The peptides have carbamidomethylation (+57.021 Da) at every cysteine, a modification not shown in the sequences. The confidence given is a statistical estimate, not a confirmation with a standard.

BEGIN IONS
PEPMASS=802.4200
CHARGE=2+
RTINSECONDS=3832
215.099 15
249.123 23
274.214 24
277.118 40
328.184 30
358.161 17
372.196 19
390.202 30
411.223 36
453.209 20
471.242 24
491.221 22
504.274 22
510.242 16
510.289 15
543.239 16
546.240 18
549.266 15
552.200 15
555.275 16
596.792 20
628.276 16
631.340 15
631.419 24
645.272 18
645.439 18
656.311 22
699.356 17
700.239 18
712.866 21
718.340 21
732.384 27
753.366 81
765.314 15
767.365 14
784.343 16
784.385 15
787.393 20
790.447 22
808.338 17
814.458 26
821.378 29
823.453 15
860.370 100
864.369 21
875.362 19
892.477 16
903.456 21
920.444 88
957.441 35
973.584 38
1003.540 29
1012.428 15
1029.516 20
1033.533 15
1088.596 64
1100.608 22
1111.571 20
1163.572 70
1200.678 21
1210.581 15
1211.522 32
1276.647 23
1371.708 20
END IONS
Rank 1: VDILCSLAEVSLER (highly likely, 90%)
Chemical formula: C68H118N18O24S; Bond coverage: 6 of 13; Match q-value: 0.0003; Order not shown by the fragments: V1-D2, S6-A8, E9-V10, S11-R14
Ion assignments:
215.099  b2+
328.184  b3+
504.274  y4+
732.384  y6+
1003.540  y9+
1163.572  y10+
1276.647  y11+
1371.708  y12-H2O+

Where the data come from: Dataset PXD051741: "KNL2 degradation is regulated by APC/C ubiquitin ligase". The specimen is from Arabidopsis thaliana. The sample: extract: IgG bead affinity purification, in-gel tryptic digest. Proteins were cut into peptides with trypsin. Instrument for these spectra: maXis.